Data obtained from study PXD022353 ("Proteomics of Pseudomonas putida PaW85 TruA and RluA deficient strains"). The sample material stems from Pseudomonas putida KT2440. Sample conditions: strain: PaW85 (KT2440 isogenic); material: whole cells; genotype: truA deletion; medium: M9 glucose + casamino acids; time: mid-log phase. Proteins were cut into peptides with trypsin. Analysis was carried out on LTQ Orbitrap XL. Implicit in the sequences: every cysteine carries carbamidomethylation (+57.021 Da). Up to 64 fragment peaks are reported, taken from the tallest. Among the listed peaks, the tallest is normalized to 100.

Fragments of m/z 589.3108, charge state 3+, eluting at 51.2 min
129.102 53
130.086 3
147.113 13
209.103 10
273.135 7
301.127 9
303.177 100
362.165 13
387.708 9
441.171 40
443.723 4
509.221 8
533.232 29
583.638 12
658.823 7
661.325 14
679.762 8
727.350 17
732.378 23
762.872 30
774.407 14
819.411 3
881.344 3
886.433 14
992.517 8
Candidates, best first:
#1 KLAHELNGELKDDQR (prob. 0.99)
Mods: none
Formula: C74H124N24O26
Theoretical neutral mass: 1764.9119 Da
Protein match: Cell division protein ZipA (zipA, Q88F24)
Organism: Pseudomonas putida
Neutral mass: 1764.911 Da
Peak annotations: {"y2": 303.18, "y4": 533.23, "y5": 661.33, "y6": 774.41, "y6++": 387.71, "y11++": 658.82, "y12++": 727.35, "y13++": 762.87, "y14++": 819.41, "b9": 992.52, "b13++": 732.38, "y7-NH3": 886.43, "y7-NH3++": 443.72, "prec-NH3+++": 583.64, "int AH": 209.10}